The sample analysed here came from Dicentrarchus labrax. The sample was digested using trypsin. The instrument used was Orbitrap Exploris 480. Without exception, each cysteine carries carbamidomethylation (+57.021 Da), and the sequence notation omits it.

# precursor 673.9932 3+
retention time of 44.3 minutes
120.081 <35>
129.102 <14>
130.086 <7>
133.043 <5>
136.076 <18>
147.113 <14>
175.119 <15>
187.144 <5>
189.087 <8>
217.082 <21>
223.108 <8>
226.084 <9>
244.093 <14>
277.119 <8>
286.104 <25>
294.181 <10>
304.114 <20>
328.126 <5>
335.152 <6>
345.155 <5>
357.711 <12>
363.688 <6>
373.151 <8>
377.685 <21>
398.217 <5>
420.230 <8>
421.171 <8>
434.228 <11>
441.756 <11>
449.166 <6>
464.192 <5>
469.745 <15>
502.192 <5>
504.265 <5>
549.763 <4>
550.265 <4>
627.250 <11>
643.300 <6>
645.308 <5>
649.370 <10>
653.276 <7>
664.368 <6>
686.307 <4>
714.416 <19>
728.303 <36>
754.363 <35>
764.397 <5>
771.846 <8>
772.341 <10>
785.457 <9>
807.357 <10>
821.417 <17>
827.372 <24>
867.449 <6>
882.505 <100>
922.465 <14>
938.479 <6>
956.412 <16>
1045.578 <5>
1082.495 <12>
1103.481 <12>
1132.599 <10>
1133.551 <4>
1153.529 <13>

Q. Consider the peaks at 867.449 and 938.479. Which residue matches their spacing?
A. A residue mass of 71.037, that of alanine (A), matches the observed gap of 71.030.

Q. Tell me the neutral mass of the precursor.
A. The value is 2018.958 Da, the product of (m/z − 1.00728) and 3.

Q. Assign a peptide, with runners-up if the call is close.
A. TPFRDHIACTGDGGGALFK
Match probability: 99%

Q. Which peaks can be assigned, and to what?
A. 754.363 -> b6+ | 120.081 -> F immonium | 377.685 -> b6++ | 821.417 -> y9+ | 469.745 -> b8++ | 147.113 -> y1+ | 129.102 -> y1-H2O+ | 922.465 -> y10+ | 1153.529 -> y12+ | 1082.495 -> y11+ | 434.228 -> b7++ | 772.341 -> b15++ isotope | 807.357 -> b16++ | 294.181 -> y2+ | 649.370 -> y7+ | 771.846 -> b15++ | 130.086 -> y1-NH3+ | 938.479 -> b8+ | 867.449 -> b7+ | 764.397 -> y8+ | 133.043 -> C(cam) immonium | 550.265 -> b9++ isotope | 549.763 -> b9++ | 686.307 -> b12++
Another precursor seems to contribute: ENFEVTYECR (2+, m/z 673.79): 175.119 -> y1+ | 244.093 -> b2+ | 335.152 -> y2+ | 464.192 -> y3+ | 728.303 -> y5+ | 827.372 -> y6+ | 956.412 -> y7+ | 1103.481 -> y8+